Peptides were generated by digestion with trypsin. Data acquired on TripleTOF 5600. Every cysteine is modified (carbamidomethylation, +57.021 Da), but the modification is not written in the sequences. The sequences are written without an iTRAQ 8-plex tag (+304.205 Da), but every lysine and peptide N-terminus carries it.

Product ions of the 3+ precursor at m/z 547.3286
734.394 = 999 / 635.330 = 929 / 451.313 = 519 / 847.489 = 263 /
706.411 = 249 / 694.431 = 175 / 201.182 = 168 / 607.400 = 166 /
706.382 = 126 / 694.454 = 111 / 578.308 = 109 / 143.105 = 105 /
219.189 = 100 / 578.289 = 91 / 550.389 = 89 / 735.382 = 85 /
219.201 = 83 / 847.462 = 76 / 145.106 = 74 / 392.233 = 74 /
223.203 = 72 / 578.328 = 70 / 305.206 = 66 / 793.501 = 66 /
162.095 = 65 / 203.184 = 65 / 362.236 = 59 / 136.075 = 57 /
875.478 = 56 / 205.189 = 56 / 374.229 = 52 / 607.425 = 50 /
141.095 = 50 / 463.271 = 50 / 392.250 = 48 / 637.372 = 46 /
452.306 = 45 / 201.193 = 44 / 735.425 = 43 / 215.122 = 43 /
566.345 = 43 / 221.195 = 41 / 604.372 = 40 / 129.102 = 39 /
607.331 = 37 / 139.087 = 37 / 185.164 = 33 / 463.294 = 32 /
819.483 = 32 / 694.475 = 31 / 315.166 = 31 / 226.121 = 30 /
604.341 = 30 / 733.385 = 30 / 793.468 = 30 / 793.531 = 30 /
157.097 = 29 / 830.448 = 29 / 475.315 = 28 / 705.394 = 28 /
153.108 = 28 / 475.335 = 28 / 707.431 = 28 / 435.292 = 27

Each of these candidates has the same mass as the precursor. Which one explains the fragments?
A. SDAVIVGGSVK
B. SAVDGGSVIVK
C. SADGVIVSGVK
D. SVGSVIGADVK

C
Ion matches (b and y): 5 for A, 4 for B, 10 for C and 4 for D.

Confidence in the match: secure
Annotation: 734.394 is b5, 635.330 is b4, 451.313 is y1, 847.489 is b6, 694.431 is y4, 607.400 is y3, 578.308 is b3, 550.389 is y2, 793.501 is y5, 392.250 is b1, 129.102 is internal GV-CO, 607.331 is a4, 819.483 is a6, 157.097 is internal GV, 435.292 is a2